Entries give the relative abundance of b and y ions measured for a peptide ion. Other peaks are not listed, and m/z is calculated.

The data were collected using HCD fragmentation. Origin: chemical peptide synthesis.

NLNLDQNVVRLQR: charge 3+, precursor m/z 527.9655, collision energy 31
175.119	5	y1
228.134	10	b2
303.178	1	y2
342.177	3	b3
385.753	1	y6^2+
416.262	1	y3
442.775	2	y7^2+
506.804	16	y8^2+
564.318	20	y9^2+
620.860	28	y10^2+
677.881	100	y11^2+
734.423	4	y12^2+

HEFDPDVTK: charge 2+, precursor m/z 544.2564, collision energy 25
147.113	15	y1
248.160	26	y2
267.109	60	b2
347.229	21	y3
371.146	1	b6^2+
414.177	6	b3
420.680	2	b7^2+
471.204	4	b8^2+
529.204	86	b4
559.309	100	y5
674.336	6	y6
741.284	25	b6
821.404	52	y7
840.352	21	b7
941.400	9	b8
950.447	33	y8

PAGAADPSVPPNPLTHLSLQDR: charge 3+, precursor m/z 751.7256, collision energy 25
169.097	8	b2
175.119	6	y1
226.119	8	b3
297.156	13	b4
368.193	13	b5
434.735	3	y7^2+
483.220	60	b6
485.259	3	y8^2+
580.273	2	b7
590.328	9	y10^2+
618.321	9	y5
667.305	3	b8
695.875	3	y12^2+
731.405	7	y6
744.402	100	y13^2+
761.886	3	b16^2+
766.373	24	b9
793.936	4	y14^2+
818.428	4	b17^2+
837.452	4	y15^2+
868.464	6	y7
885.979	78	y16^2+
943.492	15	y17^2+
969.511	7	y8
979.010	6	y18^2+
1043.040	23	y20^2+
1074.521	5	b12
1078.558	10	y21^2+
1179.648	4	y10
1390.744	4	y12
1487.797	4	y13

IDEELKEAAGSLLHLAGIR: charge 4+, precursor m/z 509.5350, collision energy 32
175.119	6	y1
229.118	20	b2
333.706	39	y6^2+
345.224	10	y3
358.161	3	b3
390.248	12	y7^2+
416.262	34	y4
446.790	2	y8^2+
479.284	10	y14^3+
487.203	7	b4
490.306	5	y9^2+
516.979	8	y15^3+
518.817	18	y10^2+
529.346	44	y5
554.335	26	y11^2+
559.993	10	y16^3+
572.280	2	b11^2+
589.854	26	y12^2+
603.007	27	y17^3+
641.350	100	y18^3+
654.375	30	y13^2+
666.405	46	y6
718.423	25	y14^2+
753.894	3	b14^2+
774.965	7	y15^2+
779.489	16	y7
839.486	3	y16^2+
857.425	2	b7
892.573	3	y8
928.462	2	b8
979.605	2	y9
1036.626	3	y10
1143.553	4	b11
1256.637	4	b12

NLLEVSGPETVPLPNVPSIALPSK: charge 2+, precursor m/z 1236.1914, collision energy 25
147.113	1	y1
228.134	3	b2
234.145	1	y2
331.198	29	y3
341.218	5	b3
444.282	7	y4
470.261	14	b4
515.319	7	y5
569.329	12	b5
656.361	8	b6
713.383	4	b7
810.436	1	b8
812.488	33	y8
880.004	4	y17^2+
908.514	5	y18^2+
911.556	2	y9
939.478	3	b9
952.030	3	y19^2+
1001.565	4	y20^2+
1025.599	1	y10
1040.526	9	b10
1066.086	2	y21^2+
1122.628	36	y22^2+
1122.652	36	y11
1139.594	28	b11
1236.647	38	b12
1332.789	100	y13
1349.731	8	b13
1431.857	9	y14
1532.905	3	y15
1560.827	1	b15
1659.895	7	b16
1759.000	11	y17
1816.021	9	y18
1903.053	9	y19
1957.064	1	b19